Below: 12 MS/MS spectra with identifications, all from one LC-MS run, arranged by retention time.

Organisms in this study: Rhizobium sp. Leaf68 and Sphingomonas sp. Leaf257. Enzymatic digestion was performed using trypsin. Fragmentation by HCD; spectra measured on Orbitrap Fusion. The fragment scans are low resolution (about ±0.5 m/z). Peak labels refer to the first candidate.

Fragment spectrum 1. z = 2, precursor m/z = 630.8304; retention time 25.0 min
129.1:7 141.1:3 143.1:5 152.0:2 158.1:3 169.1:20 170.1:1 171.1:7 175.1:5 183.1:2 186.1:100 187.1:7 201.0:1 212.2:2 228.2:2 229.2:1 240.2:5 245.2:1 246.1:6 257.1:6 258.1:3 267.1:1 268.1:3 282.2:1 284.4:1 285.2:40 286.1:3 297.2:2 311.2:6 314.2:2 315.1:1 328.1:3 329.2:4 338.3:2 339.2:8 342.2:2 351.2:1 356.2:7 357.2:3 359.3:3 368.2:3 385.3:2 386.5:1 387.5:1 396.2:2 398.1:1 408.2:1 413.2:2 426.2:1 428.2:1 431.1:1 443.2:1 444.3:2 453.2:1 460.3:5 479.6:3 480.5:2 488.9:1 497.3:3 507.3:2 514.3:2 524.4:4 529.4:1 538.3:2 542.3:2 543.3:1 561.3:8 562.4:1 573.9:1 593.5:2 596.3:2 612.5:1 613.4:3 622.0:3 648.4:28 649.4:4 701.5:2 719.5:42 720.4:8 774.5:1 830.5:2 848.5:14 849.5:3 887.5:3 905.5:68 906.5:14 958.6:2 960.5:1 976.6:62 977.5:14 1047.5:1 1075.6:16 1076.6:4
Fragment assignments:
186.1 → b2
905.5 → y9
976.6 → y10
719.5 → y7
285.2 → b3
648.4 → y6
169.1 → b2-NH3
1075.6 → y11
848.5 → y8
977.5 → y10+i
906.5 → y9+i
720.4 → y7+i
339.2 → b4-NH3
356.2 → b4
257.1 → a3
175.1 → y1
1076.6 → y11+i
524.4 → b6-H2O
649.4 → y6+i
328.1 → a4
613.4 → b7
849.5 → y8+i
622.0 → prec-H2O²⁺
268.1 → b3-NH3
887.5 → y9-H2O
413.2 → b5
958.6 → y10-H2O
538.3 → y11²⁺
514.3 → a6
Candidate: GQVAGEAATTISR - 99%

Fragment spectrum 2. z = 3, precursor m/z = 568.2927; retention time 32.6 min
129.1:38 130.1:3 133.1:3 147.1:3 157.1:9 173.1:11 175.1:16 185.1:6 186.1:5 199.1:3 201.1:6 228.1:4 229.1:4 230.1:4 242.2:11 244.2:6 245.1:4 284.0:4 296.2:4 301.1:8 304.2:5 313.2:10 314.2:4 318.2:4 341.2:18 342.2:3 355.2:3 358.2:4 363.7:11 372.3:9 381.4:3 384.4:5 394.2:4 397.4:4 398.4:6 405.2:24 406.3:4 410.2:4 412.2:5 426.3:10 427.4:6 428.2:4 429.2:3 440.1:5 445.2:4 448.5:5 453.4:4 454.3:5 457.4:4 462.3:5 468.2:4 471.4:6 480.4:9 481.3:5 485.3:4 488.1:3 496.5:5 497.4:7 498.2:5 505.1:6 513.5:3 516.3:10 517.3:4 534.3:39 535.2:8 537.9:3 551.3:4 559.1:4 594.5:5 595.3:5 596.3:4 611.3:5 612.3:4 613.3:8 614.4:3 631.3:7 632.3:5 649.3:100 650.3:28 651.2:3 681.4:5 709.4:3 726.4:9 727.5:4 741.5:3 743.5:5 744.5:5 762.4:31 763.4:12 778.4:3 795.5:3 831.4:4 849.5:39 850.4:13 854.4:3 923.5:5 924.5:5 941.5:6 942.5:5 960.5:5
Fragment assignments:
649.3 → y5
849.5 → y7
534.3 → y4
762.4 → y6
650.3 → y5+i
405.2 → y3
175.1 → y1
850.4 → y7+i
763.4 → y6+i
363.7 → b7²⁺
242.2 → b2
313.2 → b3
426.3 → b4
516.3 → y4-H2O
480.4 → b5-NH3 or y8-H2O²⁺
726.4 → b7
157.1 → y1-H2O or b3²⁺
535.2 → y4+i
497.4 → b5
941.5 → b9
304.2 → y2
611.3 → b6
942.5 → b9+i
406.3 → y3+i
727.5 → b7+i
854.4 → b8
Candidate: LKAIANDQSLDETER - 99%

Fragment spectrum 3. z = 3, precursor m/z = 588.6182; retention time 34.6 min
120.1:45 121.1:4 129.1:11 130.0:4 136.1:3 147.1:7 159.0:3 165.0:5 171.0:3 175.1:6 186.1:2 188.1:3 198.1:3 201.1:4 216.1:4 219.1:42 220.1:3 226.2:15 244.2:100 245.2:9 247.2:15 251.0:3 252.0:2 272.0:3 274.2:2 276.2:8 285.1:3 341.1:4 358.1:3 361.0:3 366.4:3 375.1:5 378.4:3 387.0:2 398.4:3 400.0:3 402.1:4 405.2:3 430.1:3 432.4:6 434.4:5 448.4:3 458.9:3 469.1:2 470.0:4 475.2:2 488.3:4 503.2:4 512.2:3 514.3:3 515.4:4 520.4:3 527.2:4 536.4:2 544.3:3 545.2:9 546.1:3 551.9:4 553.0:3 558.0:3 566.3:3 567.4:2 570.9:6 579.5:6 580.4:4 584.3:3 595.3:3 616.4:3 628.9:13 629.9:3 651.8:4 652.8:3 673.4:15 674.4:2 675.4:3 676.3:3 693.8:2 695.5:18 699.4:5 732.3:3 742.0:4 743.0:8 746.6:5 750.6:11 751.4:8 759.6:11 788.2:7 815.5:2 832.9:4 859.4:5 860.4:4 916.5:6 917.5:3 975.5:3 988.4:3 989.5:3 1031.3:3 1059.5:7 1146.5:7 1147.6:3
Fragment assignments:
244.2 → y2
120.1 → immonium F
219.1 → a2
695.5 → y13²⁺
247.2 → b2
226.2 → y2-H2O
750.6 → y14-H2O²⁺
759.6 → y14²⁺
129.1 → y1-H2O
545.2 → b11²⁺
147.1 → y1
916.5 → y8
859.4 → y7
375.1 → b3
675.4 → y5
917.5 → y8+i
Candidate: VFQSAEADGIAC[Carbamidomethyl]RDPK - 99%

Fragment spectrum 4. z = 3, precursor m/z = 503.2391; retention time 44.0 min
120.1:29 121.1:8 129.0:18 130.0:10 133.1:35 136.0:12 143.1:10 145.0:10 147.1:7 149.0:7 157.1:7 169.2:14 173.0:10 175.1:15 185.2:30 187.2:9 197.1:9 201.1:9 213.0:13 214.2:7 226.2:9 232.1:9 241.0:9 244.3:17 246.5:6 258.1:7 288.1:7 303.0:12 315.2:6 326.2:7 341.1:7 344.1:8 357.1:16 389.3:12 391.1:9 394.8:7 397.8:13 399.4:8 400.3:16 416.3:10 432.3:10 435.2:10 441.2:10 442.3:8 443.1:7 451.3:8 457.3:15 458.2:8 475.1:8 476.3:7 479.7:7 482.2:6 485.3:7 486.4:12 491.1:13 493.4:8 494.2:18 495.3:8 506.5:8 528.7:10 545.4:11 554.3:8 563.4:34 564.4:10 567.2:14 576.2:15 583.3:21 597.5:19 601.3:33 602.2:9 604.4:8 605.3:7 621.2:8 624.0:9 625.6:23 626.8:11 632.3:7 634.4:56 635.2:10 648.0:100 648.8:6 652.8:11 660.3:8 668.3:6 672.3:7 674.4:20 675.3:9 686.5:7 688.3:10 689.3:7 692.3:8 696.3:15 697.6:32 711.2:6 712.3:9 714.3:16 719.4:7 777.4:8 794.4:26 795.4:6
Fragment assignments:
634.4 → y5
133.1 → a1
563.4 → y4
601.3 → b5
794.4 → y6
583.3 → b5-H2O
674.4 → y11²⁺
244.3 → y2
357.1 → b3
714.3 → b6
400.3 → y3
696.3 → b6-H2O
397.8 → y6²⁺
136.0 → immonium Y
564.4 → y4+i
635.2 → y5+i
602.2 → b5+i
226.2 → y2-H2O
258.1 → b2
147.1 → y1
795.4 → y6+i
Candidate: C[Carbamidomethyl]PVEDLC[Carbamidomethyl]AYRPK - 99%

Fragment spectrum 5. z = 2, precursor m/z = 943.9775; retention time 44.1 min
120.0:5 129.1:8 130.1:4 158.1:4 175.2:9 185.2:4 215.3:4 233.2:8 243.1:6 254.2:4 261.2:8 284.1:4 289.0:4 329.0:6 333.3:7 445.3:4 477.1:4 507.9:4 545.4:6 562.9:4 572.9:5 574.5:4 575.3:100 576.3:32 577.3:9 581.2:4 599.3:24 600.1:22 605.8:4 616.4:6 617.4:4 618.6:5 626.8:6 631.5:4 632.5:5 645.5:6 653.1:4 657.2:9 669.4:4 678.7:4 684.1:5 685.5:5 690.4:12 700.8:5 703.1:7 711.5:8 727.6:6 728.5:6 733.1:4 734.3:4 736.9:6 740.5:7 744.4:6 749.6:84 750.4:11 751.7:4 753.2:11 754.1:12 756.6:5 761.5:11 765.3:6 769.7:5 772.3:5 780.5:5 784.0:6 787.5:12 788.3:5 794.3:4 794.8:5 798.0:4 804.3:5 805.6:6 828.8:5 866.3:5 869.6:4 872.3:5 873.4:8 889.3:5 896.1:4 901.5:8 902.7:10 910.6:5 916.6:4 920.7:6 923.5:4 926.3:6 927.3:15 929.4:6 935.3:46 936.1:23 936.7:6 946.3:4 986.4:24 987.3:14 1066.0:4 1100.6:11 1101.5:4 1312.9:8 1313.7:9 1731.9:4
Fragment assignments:
575.3 → y5
749.6 → y15²⁺
935.3 → prec-H2O²⁺
576.3 → y5+i
986.4 → y10
599.3 → b12²⁺
987.3 → y10+i
690.4 → y6
787.5 → b7
761.5 → y7
1100.6 → y11
657.2 → b13²⁺
175.2 → y1
233.2 → a2
901.5 → b8
261.2 → b2
744.4 → y7-NH3
243.1 → b2-H2O
685.5 → y13²⁺
158.1 → y1-NH3
1101.5 → y11+i
445.3 → y9²⁺
631.5 → b6
Candidate: FLEGALRNPGAADSQQGR - 99%

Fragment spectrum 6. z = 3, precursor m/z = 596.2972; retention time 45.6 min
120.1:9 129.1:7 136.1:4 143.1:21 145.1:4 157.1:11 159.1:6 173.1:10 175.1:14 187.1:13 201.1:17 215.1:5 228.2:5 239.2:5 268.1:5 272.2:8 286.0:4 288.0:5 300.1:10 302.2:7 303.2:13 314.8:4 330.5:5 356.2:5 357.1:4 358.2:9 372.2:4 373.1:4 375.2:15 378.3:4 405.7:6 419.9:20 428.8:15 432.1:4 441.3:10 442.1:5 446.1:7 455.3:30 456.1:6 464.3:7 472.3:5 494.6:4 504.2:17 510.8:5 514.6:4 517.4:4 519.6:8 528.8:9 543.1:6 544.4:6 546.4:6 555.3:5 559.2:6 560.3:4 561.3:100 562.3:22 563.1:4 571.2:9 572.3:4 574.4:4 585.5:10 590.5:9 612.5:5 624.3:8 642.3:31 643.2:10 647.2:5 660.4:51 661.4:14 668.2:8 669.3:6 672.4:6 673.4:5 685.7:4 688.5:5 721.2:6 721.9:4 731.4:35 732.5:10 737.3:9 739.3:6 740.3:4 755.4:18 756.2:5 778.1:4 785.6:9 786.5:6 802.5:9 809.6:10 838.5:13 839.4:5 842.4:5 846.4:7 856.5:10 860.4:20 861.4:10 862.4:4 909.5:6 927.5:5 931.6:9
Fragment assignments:
561.3 → y5
660.4 → y6
731.4 → y7
642.3 → b6 or b13²⁺
455.3 → b9-H2O²⁺
562.3 → y5+i
419.9 → b8-H2O²⁺
860.4 → y8
755.4 → b7
504.2 → y4
428.8 → b8²⁺
375.2 → y3
175.1 → y1
661.4 → y6+i
157.1 → y1-H2O
732.5 → y7+i
861.4 → y8+i
856.5 → b8
528.8 → b10²⁺
931.6 → y9
120.1 → b2²⁺
590.5 → prec-H2O³⁺
571.2 → b5
737.3 → b7-H2O
624.3 → b6-H2O
464.3 → b9²⁺
927.5 → b9
239.2 → b2
756.2 → b7+i
572.3 → b5+i
Candidate: THTC[Carbamidomethyl]AALTAEAVGETVR - 99%

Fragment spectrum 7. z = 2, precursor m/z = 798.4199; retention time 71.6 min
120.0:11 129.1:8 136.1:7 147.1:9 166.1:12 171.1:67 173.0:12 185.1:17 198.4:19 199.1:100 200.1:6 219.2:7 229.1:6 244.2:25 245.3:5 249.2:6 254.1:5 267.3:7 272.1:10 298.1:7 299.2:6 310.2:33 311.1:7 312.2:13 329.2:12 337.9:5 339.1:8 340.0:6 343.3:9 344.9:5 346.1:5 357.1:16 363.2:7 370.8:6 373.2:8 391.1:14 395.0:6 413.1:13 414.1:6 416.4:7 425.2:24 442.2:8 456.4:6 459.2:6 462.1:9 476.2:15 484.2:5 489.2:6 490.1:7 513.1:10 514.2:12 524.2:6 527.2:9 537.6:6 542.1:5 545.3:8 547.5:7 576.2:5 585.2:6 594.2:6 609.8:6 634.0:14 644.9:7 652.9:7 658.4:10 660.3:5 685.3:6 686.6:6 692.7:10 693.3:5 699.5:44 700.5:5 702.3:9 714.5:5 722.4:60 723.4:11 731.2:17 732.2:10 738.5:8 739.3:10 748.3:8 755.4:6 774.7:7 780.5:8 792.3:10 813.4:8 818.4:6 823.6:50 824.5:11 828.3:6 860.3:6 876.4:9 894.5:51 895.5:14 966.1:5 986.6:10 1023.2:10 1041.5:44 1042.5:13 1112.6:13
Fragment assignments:
199.1 → b2
171.1 → a2
722.4 → y6
894.5 → y8
823.6 → y7
1041.5 → y9
699.5 → y13²⁺
310.2 → y2
425.2 → y3
895.5 → y8+i
312.2 → b3
1042.5 → y9+i
1112.6 → y10
723.4 → y6+i
824.5 → y7+i
120.0 → immonium F
147.1 → y1
702.3 → b7
129.1 → y1-H2O
136.1 → immonium Y
524.2 → y4
755.4 → b8-H2O
484.2 → b5
Candidate: VVLDGAFATPTVDYK - 99%

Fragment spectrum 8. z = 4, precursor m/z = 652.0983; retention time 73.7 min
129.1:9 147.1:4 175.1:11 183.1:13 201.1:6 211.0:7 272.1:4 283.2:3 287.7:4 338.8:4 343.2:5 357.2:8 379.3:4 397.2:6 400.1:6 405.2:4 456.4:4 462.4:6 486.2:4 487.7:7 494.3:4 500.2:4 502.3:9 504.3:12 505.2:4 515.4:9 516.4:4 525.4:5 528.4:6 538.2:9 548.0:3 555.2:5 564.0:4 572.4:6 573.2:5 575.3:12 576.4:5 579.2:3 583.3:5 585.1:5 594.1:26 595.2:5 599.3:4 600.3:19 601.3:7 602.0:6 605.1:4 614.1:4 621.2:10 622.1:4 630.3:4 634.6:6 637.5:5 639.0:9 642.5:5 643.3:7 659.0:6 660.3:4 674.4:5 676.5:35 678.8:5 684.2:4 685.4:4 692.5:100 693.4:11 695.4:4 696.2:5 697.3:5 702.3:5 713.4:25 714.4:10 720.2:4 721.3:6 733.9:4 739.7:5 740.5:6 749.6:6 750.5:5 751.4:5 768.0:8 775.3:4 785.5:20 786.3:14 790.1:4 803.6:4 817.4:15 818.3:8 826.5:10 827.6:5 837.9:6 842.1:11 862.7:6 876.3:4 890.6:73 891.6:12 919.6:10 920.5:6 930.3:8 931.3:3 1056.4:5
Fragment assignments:
692.5 → y12²⁺
890.6 → y16²⁺
594.1 → y16³⁺
713.4 → b7
785.5 → y14²⁺
600.3 → b6
175.1 → y1
842.1 → y15²⁺
826.5 → b8
714.4 → b7+i
515.4 → y4
601.3 → b6+i
827.6 → b8+i
583.3 → b6-NH3
630.3 → y5
486.2 → b5
695.4 → b7-H2O
516.4 → y4+i
Candidate: KDANGNLLPIADPESAQQLDALRR - 99%

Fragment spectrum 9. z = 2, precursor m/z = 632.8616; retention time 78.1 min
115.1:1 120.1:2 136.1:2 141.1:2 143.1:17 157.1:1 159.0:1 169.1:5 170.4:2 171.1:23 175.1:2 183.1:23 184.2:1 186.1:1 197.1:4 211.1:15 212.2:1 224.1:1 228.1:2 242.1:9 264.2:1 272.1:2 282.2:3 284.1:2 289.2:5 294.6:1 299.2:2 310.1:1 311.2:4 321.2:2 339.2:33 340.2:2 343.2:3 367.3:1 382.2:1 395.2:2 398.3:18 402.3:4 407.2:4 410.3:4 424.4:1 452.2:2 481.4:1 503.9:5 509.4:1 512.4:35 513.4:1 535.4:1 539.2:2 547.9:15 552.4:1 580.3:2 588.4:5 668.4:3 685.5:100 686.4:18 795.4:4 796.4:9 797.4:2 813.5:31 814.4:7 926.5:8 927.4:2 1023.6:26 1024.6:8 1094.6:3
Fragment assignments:
685.5 → y5
512.4 → y8²⁺
339.2 → b4
813.5 → y6
1023.6 → y8
171.1 → b2
686.4 → y5+i
143.1 → a2
547.9 → y9²⁺
242.1 → b3
796.4 → y6-NH3
1024.6 → y8+i
926.5 → y7
814.4 → y6+i
588.4 → y4
289.2 → y2
402.3 → y3
795.4 → y6-H2O
311.2 → a4
407.2 → y6²⁺
668.4 → y5-NH3
1094.6 → y9
343.2 → y5²⁺
321.2 → b4-H2O
175.1 → y1
927.4 → y7+i
797.4 → y6-NH3+i
Candidate: GLAPIQPWLNR - 99%

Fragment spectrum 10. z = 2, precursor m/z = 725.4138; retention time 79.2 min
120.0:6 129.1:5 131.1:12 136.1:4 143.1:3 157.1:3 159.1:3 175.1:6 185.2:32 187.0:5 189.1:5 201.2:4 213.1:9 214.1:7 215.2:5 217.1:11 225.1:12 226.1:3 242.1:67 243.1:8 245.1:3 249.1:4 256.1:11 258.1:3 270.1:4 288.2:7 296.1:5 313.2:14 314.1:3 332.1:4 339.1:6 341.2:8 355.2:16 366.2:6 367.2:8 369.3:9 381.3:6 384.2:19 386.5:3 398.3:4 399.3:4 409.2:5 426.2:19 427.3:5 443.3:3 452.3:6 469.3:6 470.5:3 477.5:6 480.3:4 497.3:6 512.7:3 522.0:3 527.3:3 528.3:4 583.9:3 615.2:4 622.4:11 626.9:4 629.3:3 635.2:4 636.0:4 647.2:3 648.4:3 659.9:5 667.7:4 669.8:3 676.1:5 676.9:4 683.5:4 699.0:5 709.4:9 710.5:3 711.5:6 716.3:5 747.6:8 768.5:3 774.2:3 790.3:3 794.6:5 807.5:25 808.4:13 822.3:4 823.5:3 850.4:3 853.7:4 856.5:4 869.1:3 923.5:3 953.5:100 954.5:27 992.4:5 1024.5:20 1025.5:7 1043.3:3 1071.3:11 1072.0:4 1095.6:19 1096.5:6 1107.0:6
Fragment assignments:
953.5 → y9
242.1 → b2
954.5 → y9+i
1024.5 → y10 or b10
426.2 → y4 or b4
1095.6 → y11
355.2 → b3
225.1 → b2-NH3
622.4 → y6
709.4 → y7
175.1 → y1
497.3 → b5
120.0 → immonium F
469.3 → a5
1096.5 → y11+i
480.3 → b5-NH3
856.5 → y8
398.3 → a4
710.5 → y7+i
157.1 → y1-H2O
Candidate: LQIAAPFSPVPGPR - 99%

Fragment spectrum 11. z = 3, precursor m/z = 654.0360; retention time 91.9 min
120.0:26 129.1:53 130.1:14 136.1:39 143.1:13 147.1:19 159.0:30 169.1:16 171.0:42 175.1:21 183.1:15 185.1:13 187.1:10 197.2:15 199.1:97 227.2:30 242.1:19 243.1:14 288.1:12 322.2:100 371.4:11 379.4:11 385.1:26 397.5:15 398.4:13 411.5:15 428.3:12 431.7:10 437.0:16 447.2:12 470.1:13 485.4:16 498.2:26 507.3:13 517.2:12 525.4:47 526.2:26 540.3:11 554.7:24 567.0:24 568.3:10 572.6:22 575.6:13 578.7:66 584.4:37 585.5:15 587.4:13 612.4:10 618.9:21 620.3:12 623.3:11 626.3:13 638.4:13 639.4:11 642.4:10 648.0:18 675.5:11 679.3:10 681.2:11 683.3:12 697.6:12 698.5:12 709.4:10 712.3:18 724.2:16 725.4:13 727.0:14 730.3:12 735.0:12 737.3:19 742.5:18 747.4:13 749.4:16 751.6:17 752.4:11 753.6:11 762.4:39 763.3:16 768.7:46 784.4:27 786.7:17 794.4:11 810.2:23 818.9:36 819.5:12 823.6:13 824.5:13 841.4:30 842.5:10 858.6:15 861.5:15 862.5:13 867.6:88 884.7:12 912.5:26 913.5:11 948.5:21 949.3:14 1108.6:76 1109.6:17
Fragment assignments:
322.2 → y2
199.1 → a2
867.6 → y16²⁺
1108.6 → y10
578.7 → y16³⁺
768.7 → y14²⁺
762.4 → b15²⁺
584.4 → y4
818.9 → y15²⁺
841.4 → y7
227.2 → b2
784.4 → y6
120.0 → immonium F
912.5 → y8
554.7 → y10²⁺
618.9 → y11²⁺
175.1 → y1
1109.6 → y10+i
585.5 → y4+i
683.3 → y5
913.5 → y8+i
675.5 → y12²⁺
842.5 → y7+i
Candidate: LIPTGELKPVAGTVFDFR - 99%

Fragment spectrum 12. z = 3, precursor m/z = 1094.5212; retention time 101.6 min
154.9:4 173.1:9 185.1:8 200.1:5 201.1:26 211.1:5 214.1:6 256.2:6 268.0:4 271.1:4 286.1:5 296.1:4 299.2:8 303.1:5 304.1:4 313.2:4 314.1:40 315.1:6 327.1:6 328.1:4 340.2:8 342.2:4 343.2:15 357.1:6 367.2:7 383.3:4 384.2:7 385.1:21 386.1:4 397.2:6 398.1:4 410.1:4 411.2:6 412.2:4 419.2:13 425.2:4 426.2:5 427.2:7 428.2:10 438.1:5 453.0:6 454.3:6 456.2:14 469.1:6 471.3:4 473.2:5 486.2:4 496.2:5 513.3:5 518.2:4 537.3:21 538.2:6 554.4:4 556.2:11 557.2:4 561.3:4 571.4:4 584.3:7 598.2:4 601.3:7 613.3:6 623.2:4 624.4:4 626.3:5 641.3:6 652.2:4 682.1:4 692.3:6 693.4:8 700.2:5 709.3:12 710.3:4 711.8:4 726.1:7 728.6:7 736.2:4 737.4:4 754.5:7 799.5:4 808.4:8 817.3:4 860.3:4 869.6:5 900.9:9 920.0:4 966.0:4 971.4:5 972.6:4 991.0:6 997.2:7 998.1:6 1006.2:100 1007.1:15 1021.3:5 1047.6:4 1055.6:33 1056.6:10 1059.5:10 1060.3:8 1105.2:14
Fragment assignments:
1006.2 → y17²⁺
314.1 → b3
1055.6 → y18²⁺
201.1 → b2
385.1 → b4
537.3 → y4
456.2 → b5
1105.2 → y19²⁺
709.3 → y6
556.2 → a6
428.2 → a5
900.9 → y15²⁺
173.1 → a2
808.4 → y7
584.3 → b6
754.5 → b8
641.3 → b7
692.3 → y6-NH3
538.2 → y4+i
303.1 → y2
971.4 → y8
710.3 → y6+i
386.1 → b4+i
652.2 → y5
Candidate: AELAAQGLDGFVVPLTDEHMSEYVGDYAQR - 99%